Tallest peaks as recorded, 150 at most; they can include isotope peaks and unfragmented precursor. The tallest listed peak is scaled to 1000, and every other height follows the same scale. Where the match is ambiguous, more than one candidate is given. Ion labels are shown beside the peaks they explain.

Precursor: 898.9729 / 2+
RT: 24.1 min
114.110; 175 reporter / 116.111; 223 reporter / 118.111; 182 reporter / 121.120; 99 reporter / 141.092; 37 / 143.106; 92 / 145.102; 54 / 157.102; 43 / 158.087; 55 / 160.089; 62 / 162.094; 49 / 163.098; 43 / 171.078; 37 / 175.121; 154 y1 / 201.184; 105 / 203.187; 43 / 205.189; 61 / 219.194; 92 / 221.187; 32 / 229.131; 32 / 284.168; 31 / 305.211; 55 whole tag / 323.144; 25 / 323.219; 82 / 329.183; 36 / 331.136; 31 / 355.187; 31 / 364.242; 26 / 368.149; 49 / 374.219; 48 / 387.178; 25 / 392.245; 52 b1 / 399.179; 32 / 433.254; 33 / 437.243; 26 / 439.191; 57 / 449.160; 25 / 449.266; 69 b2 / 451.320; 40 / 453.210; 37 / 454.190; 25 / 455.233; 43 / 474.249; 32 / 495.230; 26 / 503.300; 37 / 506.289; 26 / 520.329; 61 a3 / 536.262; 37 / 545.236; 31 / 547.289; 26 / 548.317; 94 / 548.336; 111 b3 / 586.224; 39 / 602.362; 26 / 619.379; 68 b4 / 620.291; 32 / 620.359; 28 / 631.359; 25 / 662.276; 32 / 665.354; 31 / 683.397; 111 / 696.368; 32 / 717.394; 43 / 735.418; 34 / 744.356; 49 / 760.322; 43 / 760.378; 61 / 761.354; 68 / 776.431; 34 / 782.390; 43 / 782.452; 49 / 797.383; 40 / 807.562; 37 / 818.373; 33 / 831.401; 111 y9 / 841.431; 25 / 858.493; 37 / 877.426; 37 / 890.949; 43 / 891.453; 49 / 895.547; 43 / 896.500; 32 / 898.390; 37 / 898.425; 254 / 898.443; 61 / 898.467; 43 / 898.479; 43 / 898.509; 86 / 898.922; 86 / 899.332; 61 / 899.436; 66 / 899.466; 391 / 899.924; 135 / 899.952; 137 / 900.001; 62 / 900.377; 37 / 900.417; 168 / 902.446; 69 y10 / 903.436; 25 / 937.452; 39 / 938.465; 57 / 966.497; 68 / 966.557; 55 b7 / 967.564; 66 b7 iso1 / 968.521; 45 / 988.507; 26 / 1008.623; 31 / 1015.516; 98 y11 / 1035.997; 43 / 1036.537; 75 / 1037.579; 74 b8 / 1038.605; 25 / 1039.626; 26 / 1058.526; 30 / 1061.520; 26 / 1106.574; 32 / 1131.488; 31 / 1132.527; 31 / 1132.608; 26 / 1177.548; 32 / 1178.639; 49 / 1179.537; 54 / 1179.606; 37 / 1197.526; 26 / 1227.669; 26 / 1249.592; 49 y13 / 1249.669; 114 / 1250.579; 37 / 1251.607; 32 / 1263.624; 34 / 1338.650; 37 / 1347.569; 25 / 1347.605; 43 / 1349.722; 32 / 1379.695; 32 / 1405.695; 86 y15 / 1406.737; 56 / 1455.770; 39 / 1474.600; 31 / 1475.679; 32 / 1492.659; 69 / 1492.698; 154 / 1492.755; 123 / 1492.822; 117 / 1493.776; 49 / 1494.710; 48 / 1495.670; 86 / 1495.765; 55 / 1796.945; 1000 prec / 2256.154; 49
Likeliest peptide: [iTRAQ8plex]-SGVAYIAAPSGSAADR (secure)
PTMs: an iTRAQ 8-plex tag on the N-terminus | Molecular formula: C70[13C]7H125N22[15N]O26 | Calculated monoisotopic mass: 1795.9371 Da | Mass error: -3.3 ppm | Intensity explained: 30% | Bonds covered: 9 of 15 | Organism: Felis catus | Observed mass: 1795.931 Da | Order taken from the database: P9-D15

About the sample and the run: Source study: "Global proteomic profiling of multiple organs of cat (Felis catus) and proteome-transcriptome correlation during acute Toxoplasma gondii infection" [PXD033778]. Sample species: Felis catus. Conditions of this sample: time: 7 days post-infection. The proteins underwent trypsin digestion. For these measurements the instrument was TripleTOF 5600.